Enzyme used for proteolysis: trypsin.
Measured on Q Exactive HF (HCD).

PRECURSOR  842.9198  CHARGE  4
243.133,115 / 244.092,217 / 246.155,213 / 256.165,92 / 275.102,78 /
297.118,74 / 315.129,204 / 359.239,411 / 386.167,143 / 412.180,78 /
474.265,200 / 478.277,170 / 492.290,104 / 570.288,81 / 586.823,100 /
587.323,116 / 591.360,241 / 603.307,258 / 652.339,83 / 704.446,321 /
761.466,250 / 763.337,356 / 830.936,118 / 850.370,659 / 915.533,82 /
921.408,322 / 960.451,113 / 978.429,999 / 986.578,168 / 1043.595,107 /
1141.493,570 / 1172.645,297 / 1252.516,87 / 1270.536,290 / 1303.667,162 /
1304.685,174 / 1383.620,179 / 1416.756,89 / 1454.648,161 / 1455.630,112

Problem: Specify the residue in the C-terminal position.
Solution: R (arginine).

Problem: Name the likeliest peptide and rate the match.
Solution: VLGAHILGPGAGEMINEAALALEYGASC[+57.0215]EDIAR
How sure: 99%
Could also be: n/a

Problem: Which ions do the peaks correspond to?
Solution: 243.133: int(LE), 244.092: int(NE), 246.155: y2, 256.165: int(AAL), 297.118: int(NEA-H2O), 315.129: int(NEA), 359.239: y3, 386.167: int(NEAA), 412.180: int(PGAGE), 474.265: y4, 478.277: b5, 586.823: b13++, 587.323: b13++ iso1, 591.360: b6, 603.307: y5, 652.339: b14++, 704.446: b7, 761.466: b8, 763.337: y6, 850.370: y7, 915.533: b10, 921.408: y8, 978.429: y9, 986.578: b11, 1043.595: b12, 1141.493: y10, 1172.645: b13, 1252.516: y11-H2O, 1270.536: y11, 1303.667: b14, 1383.620: y12, 1416.756: b15, 1454.648: y13

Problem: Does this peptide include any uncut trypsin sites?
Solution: No, none.

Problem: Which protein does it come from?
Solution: Dihydrolipoyl dehydrogenase (DLD, A0ABI7X6D9), residues 450 to 482.